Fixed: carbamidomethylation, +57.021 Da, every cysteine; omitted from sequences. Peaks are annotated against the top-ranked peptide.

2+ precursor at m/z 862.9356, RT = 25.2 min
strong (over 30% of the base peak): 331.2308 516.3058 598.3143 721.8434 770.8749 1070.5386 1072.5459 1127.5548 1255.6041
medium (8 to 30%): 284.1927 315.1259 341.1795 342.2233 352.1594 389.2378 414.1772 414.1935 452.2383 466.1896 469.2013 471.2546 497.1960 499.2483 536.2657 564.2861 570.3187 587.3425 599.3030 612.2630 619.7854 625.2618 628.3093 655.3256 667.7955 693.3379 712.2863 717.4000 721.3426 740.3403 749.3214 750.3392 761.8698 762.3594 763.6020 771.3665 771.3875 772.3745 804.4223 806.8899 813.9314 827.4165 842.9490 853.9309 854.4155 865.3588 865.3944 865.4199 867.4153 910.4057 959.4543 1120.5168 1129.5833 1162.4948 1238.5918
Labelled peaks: b3 (284.1927), int(GEQ) (315.1259), y3 (331.2308), int(VGEQ) (414.1935), b5-H2O (452.2383), y5 (516.3058), y11 2+ (564.2861), y6-NH3 (570.3187), y6 (587.3425), b6 (598.3143), y12-NH3 2+ (619.7854), y12 2+ (628.3093), b7 (655.3256), y14 2+ (721.3426), y15-H2O 2+ (761.8698), y15-NH3 2+ (762.3594), y15 2+ (770.8749), y8-H2O (827.4165), parent-H2O 2+ (853.9309), parent-NH3 2+ (854.4155), y10 (1070.5386), b11-H2O (1120.5168), y11 (1127.5548), y12-NH3 (1238.5918), y12 (1255.6041)
Putative IDs: {"LAVGEQGPQEEAGQLAK": 0.99}
Formula: C73H121N21O27
Calculated monoisotopic mass: 1723.8741 Da
Error: -10.1 ppm
Bond coverage: 8 of 16
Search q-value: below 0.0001
Order not shown by the fragments: L1-A2, G4-E5, P8-E11, G13-Q14, L15-K17

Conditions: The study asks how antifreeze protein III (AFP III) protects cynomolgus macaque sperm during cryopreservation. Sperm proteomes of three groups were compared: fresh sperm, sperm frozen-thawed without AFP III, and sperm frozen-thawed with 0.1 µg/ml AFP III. Conditions of this sample: organism: Macaca fascicularis; material: sperm. Digestion enzyme: trypsin. Instrument = timsTOF Pro.